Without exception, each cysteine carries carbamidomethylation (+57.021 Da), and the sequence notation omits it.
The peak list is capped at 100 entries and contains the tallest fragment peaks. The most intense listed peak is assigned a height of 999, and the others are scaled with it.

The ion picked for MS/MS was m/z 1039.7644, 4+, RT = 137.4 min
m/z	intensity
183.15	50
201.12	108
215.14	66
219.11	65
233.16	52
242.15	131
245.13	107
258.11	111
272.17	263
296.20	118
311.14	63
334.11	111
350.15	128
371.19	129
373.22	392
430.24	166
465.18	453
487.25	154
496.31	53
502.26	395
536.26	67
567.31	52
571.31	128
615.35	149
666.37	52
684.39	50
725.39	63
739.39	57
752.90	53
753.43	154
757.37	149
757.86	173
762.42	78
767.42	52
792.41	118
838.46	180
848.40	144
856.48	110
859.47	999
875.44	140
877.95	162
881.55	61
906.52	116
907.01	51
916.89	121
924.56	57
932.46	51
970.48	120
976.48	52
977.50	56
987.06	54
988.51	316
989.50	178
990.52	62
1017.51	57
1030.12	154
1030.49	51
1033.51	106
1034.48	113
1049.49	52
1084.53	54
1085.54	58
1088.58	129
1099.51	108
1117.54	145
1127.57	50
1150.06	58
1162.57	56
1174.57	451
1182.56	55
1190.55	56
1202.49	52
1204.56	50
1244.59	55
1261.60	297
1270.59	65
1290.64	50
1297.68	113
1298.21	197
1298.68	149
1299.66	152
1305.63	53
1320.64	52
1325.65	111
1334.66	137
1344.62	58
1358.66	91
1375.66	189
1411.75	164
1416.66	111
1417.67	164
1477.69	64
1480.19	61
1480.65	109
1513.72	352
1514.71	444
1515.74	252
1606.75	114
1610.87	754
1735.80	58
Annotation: 272.17 (y2 +PR), 373.22 (y3 +T), 502.26 (y4 +E), 615.35 (y5 +I), 762.42 (y6 +F), 859.47 (y7 +P), 430.24 (y7 2+), 988.51 (y8 +E), 1174.57 (y10 +GE), 1261.60 (y11 +S), 1375.66 (y12 +N), 201.12 (b2 +VT), 571.31 (b5 +IQE), 684.39 (b6 +L), 856.48 (b8 +TA), 1244.59 (y11-NH3), 1480.65 (y27-NH3 2+), 296.20 (b3-H2O), 838.46 (b8-H2O), 371.19 (int IQE), 487.25 (int EPFI)
Possible sequences: {"VTIQELTAPLLTTAQAKPGETQ[+0.9840]EEETNSGEEPFIETPR": "very low, 30%", "VTIQELTAPLLTTAQ[+0.9840]AKPGETQEEETNSGEEPFIETPR": "very low, 30%", "VTIQELTAPLLTTAQAKPGETQEEETNSGEEPFIETPR isolated at M+1": "very low, 15%", "VTIQELTAPLLTTAQAKPGETQEEETN[+0.9840]SGEEPFIETPR": "very low, 10%"}
Taxon: Homo sapiens

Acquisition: Source species: Homo sapiens. Digestion of the proteins employed trypsin. Dissociation method: HCD.